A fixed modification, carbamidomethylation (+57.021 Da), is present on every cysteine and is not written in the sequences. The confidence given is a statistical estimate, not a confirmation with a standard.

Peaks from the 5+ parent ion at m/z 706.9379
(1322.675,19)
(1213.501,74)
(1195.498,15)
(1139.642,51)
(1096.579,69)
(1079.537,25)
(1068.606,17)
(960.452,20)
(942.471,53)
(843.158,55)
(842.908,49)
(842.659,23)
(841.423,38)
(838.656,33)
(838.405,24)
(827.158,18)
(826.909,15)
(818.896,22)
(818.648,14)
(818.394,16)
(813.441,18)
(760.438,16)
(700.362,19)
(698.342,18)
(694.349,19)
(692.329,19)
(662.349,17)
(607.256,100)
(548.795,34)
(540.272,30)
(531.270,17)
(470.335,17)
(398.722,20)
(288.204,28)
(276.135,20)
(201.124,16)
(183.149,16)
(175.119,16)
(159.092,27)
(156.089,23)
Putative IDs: none found
Measured neutral mass: 3529.653 Da

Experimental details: Source organism: Homo sapiens. Flag immunoprecipitation-mass spectrometry was used to find proteins that interact with CDK4, seeking deubiquitinases that control CDK4 stability. HEK-293T cells were transfected with Flag-tagged CDK4 or an empty Flag vector and the anti-Flag pull-downs were compared. Sample conditions: strain: HEK-293T; material: cells; genotype: Flag empty vector; treatment: anti-Flag immunoprecipitation; time: 48 h after transfection; extract: Flag M2-agarose pull-down, SDS-PAGE. Digestion enzyme: trypsin. The mass spectrometer used was Orbitrap Fusion Lumos, with HCD as the fragmentation method.